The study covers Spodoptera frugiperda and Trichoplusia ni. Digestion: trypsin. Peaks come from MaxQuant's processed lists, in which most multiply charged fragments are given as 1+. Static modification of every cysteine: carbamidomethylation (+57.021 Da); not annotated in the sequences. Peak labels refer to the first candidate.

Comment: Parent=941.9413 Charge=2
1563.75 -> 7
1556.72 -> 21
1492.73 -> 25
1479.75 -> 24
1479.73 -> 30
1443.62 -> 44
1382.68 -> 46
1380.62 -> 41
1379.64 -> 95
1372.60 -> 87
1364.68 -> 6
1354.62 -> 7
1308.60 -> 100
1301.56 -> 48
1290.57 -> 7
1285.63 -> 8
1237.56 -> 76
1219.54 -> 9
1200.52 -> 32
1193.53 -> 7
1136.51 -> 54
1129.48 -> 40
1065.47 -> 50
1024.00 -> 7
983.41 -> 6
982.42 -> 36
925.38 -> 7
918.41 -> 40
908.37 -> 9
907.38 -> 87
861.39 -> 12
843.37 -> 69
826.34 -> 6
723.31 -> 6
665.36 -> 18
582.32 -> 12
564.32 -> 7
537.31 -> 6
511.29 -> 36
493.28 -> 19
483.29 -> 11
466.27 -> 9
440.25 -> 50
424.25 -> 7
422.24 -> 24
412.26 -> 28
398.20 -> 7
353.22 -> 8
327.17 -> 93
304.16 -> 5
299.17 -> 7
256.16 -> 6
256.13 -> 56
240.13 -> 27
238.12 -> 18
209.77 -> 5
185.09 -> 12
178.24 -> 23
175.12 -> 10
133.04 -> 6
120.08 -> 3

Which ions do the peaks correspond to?
m/z 175.12: y1 +R
m/z 304.16: y2 +E
m/z 723.31: y6
m/z 925.38: y7 +W[Oxidation]
m/z 1129.48: y9 +FG
m/z 1200.52: y10 +A
m/z 1301.56: y11 +T
m/z 1372.60: y12 +A
m/z 1443.62: y13 +A
m/z 1556.72: y14 +L
m/z 185.09: b2 +SP
m/z 256.13: b3 +A
m/z 327.17: b4 +A
m/z 440.25: b5 +L
m/z 511.29: b6 +A
m/z 582.32: b7 +A
m/z 861.39: y7-CH4SO
m/z 907.38: y7-H2O
m/z 908.37: y7-NH3
m/z 918.41: y8-CH4SO
m/z 1065.47: y9-CH4SO
m/z 1136.51: y10-CH4SO
m/z 1237.56: y11-CH4SO
m/z 1308.60: y12-CH4SO
m/z 1379.64: y13-CH4SO
m/z 1492.73: y14-CH4SO
m/z 1563.75: y15-CH4SO
m/z 238.12: b3-H2O
m/z 422.24: b5-H2O
m/z 493.28: b6-H2O
m/z 564.32: b7-H2O
m/z 665.36: b8-H2O
m/z 299.17: a4
m/z 412.26: a5
m/z 483.29: a6
m/z 240.13: int(PAA)
m/z 353.22: int(PAAL)
m/z 120.08: imm(F)

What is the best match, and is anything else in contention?
1. SPAALAATAFGW[Oxidation]TGNM[Oxidation]ER [90%]

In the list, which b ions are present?
b2, b3, b4, b5, b6 and b7.

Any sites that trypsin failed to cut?
None present.

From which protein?
Endoplasmin (LOC118262141, A0A9R0EES5, Spodoptera frugiperda), residues 640 to 657; the same sequence is also encoded elsewhere (other genes: 3).

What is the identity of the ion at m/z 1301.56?
Peak m/z 1301.56 -> y11: the last 11 residues (TAFGWTGNMER), charge 1+.